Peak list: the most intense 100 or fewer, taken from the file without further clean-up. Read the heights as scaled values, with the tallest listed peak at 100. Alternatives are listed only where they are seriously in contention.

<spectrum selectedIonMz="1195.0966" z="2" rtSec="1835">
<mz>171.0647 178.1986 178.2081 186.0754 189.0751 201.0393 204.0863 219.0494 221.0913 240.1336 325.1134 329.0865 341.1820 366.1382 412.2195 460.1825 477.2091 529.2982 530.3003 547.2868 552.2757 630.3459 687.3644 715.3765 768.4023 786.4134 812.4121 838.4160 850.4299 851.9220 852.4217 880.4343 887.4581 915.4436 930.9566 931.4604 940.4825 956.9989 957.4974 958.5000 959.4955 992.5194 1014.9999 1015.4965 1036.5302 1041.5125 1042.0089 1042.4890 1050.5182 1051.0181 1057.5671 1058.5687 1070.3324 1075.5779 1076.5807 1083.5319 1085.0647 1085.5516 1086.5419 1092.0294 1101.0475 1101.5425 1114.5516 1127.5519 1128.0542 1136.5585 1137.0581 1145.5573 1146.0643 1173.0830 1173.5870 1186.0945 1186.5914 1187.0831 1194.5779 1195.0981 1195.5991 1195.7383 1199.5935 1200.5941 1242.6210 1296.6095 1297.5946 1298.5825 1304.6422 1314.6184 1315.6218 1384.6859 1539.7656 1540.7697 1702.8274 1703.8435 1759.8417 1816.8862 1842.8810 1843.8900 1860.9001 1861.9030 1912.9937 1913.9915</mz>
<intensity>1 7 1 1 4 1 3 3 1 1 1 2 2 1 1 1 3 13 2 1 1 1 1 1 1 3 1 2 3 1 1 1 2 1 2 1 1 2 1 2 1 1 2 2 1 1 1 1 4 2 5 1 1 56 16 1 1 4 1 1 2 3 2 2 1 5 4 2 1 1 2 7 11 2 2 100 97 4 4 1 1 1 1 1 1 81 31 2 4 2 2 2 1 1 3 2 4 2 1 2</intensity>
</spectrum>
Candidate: GYANAPGQRAVNDPKYGTPAATAV
Probability: 99%
Theoretical neutral mass: 2388.1822 Da | From protein: Uncharacterized protein (LOC112281375, A9SPV7) | Observed mass: 2388.179 Da
Peak annotations: 1195.0981: parent++, 1195.5991: parent++ isotope, 1314.6184: b13+, 1075.5779: y11+, 1315.6218: b13+ isotope, 1076.5807: y11+ isotope, 529.2982: y6+, 1186.5914: parent-NH3++, 1186.0945: parent-H2O++, 1136.5585: b23++, 1057.5671: y11-H2O+, 1137.0581: b23++ isotope, 1199.5935: b12+, 1860.9001: b18+, 1050.5182: b21++, 1539.7656: b15+, 1085.5516: b11+, 1842.8810: b18-H2O+, 850.4299: y9+, 477.2091: b5+, 1101.5425: b22++ isotope, 1702.8274: b16+, 956.9989: y19++, 341.1820: int(DPK), 1015.4965: b20++ isotope, 1187.0831: parent-NH3++ isotope, 1173.5870: y12-NH3+, 1051.0181: b21++ isotope, 1861.9030: b18+ isotope, 1843.8900: b18-H2O+ isotope, 1703.8435: b16+ isotope, 1127.5519: b23-H2O++, 1913.9915: y19+ isotope, 1101.0475: b22++, 1540.7697: b15+ isotope, 1014.9999: b20++, 530.3003: y6+ isotope, 930.9566: b18++, 957.4974: y19++ isotope, 460.1825: b5-NH3+, 1128.0542: b23-H2O++ isotope, 630.3459: y7+, 412.2195: int(PAATA), 852.4217: b16++ isotope, 687.3644: y8+, 1041.5125: b21-H2O++, 851.9220: b16++, 547.2868: int(PKYGT), 1042.0089: b21-H2O++ isotope, 1759.8417: b17+, 915.4436: b9+, 1085.0647: y22++, 221.0913: b2+, 992.5194: y20++, 1297.5946: b13-NH3+, 240.1336: int(PAA), 931.4604: b18++ isotope, 1296.6095: b13-H2O+, 1092.0294: b22-H2O++, 1058.5687: y11-H2O+ isotope, 1304.6422: y13+, 1912.9937: y19+, 1200.5941: b12+ isotope, 880.4343: b17++

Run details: Sample: Physcomitrium patens. Sample details: material: gametophore; extract: endogenous peptides. Sample preparation did not include digestion with a protease. Measured on Q Exactive HF (HCD).